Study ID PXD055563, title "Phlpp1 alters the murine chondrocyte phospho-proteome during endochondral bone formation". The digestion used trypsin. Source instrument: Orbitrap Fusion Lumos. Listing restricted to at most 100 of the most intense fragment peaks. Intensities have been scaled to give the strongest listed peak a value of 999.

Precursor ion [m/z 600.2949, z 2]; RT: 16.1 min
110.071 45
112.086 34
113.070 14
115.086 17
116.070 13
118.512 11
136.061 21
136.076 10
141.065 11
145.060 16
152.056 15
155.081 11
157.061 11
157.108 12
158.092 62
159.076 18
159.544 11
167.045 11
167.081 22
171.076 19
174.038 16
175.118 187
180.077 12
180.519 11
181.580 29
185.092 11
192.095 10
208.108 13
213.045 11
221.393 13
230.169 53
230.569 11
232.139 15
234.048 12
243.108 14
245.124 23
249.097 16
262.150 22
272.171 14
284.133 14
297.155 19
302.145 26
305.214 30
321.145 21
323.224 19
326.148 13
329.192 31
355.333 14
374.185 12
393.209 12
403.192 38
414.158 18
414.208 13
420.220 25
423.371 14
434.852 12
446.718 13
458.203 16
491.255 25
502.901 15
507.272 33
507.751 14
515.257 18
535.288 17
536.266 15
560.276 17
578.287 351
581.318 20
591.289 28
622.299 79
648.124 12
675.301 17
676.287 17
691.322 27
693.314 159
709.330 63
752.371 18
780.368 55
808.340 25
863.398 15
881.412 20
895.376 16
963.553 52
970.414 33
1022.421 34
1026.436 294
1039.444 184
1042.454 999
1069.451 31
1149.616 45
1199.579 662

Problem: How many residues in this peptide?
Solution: Length: 9 residues.

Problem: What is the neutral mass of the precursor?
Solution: 1198.575 Da, the result of (m/z minus 1.00728) times 2.

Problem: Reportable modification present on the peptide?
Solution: Yes - a TMTpro tag on the N-terminus.

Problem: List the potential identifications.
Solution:
- (tmtpro)-SDDSATGSR (firm, 99%)

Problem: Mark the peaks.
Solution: parent = 1199.579, y6 = 578.287, y1 = 175.118, y7 = 693.314, b3 = 622.299, b4 = 709.330, y1-NH3 = 158.092, b5 = 780.368, y4-NH3 = 403.192, R-NH3 immonium = 112.086, b2 = 507.272, whole tag = 305.214, parent-H2O^2+ = 591.289, b4-H2O = 691.322, y3-NH3 = 302.145, y5 = 491.255, y4 = 420.220, y8 = 808.340, y2-NH3 = 245.124, y2 = 262.150, b6 = 881.412, a5 = 752.371, y6-H2O = 560.276, y7-H2O = 675.301, y7-NH3 = 676.287, b6-H2O = 863.398, y1-H2O = 157.108

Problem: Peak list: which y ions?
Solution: y1, y2, y4, y5, y6, y7 and y8.